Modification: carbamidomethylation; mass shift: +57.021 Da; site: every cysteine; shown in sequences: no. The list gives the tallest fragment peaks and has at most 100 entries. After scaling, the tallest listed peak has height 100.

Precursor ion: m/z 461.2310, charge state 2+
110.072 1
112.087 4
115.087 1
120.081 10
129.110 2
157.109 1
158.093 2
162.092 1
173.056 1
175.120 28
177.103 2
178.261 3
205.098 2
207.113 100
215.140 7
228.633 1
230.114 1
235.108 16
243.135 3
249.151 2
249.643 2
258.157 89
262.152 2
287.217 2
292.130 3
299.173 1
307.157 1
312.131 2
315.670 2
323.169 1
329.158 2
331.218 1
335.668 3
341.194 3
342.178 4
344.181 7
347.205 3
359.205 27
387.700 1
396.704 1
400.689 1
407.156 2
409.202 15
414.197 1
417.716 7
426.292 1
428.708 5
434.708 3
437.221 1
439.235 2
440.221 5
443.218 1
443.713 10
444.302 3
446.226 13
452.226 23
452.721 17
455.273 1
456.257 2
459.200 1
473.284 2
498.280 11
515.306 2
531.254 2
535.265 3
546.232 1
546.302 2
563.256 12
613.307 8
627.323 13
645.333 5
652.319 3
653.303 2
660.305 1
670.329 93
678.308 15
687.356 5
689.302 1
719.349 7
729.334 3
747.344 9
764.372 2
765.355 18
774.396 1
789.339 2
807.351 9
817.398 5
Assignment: SFGDRPSR
Assignment confidence: 99%
Chemical formula: C38H60N14O13
Monoisotopic mass: 920.4464 Da
Precursor error: +1.1 ppm
Explained intensity: 77%
Bond coverage: 7 of 7
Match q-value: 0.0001
Source protein: Pseudouridine synthase (rluB, Q2KBZ0)
Protein positions: 458-465
Organism: Rhizobium etli
Marked peaks: 112.09 is imm R-NH3, 120.08 is imm F, 157.11 is y1-H2O, 158.09 is y1-NH3, 173.06 is internal GD, 175.12 is y1, 177.10 is internal FG-CO, 205.10 is internal FG, 207.11 is a2, 235.11 is b2, 249.15 is y4-H2O++, 249.64 is y4-NH3++, 258.16 is y4++, 262.15 is y2, 292.13 is b3, 307.16 is y5-NH3++, 315.67 is y5++, 329.16 is internal GDR, 335.67 is y6-NH3++, 341.19 is y3-H2O, 342.18 is y3-NH3, 344.18 is y6++, 359.21 is y3, 407.16 is b4, 409.20 is y7-NH3++, 417.72 is y7++, 452.23 is precursor-H2O++, 452.72 is precursor-NH3++, 498.28 is y4-NH3, 515.31 is y4, 535.27 is a5, 546.23 is b5-NH3, 563.26 is b5, 613.31 is y5-NH3, 670.33 is y6-NH3, 687.36 is y6, 719.35 is a7, 729.33 is b7-H2O, 747.34 is b7, 817.40 is y7-NH3

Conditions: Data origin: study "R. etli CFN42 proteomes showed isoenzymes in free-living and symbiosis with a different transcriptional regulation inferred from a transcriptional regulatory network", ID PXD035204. Species sampled: Rhizobium etli CFN 42. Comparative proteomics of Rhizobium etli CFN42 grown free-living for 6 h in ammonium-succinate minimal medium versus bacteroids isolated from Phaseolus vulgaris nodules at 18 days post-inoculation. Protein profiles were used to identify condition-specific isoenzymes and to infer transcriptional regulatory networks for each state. Recorded for this sample: strain: CFN42; material: free-living cells; setting: free-living culture; time: 6 h growth; medium: minimal medium with ammonium chloride and succinate. The sample was digested using trypsin. Which instrument and fragmentation? LTQ and HCD.